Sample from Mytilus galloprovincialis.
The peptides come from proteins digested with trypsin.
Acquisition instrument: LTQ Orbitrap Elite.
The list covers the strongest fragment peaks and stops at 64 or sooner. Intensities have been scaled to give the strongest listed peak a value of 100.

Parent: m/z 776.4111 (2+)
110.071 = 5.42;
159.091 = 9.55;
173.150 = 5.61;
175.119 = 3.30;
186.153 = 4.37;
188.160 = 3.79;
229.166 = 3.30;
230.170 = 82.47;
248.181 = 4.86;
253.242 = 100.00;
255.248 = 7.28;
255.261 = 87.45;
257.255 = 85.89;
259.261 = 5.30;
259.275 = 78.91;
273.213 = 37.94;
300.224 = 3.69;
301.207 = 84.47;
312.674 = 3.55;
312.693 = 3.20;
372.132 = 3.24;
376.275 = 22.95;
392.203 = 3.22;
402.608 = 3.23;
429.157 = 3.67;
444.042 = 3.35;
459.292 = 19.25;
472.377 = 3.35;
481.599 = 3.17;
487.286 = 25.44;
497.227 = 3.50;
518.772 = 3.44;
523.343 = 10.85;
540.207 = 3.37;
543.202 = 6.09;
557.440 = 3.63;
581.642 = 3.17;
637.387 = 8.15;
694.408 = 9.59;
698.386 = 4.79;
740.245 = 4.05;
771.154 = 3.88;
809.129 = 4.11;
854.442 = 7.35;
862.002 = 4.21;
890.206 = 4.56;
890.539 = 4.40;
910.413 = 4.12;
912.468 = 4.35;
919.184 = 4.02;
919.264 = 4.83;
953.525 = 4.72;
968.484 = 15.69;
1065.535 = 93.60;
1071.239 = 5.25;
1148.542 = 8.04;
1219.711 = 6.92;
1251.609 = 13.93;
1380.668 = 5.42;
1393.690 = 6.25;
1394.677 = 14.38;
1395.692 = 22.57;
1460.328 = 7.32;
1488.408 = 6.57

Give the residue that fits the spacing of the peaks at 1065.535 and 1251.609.
Spacing 186.074 -> tryptophan (W), residue mass 186.079.

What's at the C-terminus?
K = lysine.

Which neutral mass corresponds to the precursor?
First m/z − 1.00728, then × 2: 1550.808 Da.

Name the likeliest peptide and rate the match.
(tmt)-AWPGGC(cam)GNFK(tmt)
Estimated confidence: secure

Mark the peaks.
y1 +K(tmt) 376.275
y2 +F 523.343
y3 +N 637.387
y4 +G 694.408
y5 +C(cam) 854.442
y7 +GG 968.484
y8 +P 1065.535
y9 +W 1251.609
b1 +(tmt)-A 301.207
b2 +W 487.286
b5 +PGG 698.386
a1 273.213
a2 459.292
internal PGGC(cam) 372.132
internal PGGC(cam)G 429.157
internal PGGC(cam)GN 543.202
immonium W 159.091
tag ion 230.170

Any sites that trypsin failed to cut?
Missed cleavages: none.

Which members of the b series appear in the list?
b1, b2 and b5.

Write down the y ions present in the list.
y1, y2, y3, y4, y5, y7, y8 and y9.

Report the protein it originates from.
Branched-chain-amino-acid aminotransferase (MGAL_10B058119, A0A8B6BGF5), residues 219 to 228 (other genes whose proteins hold it: 1).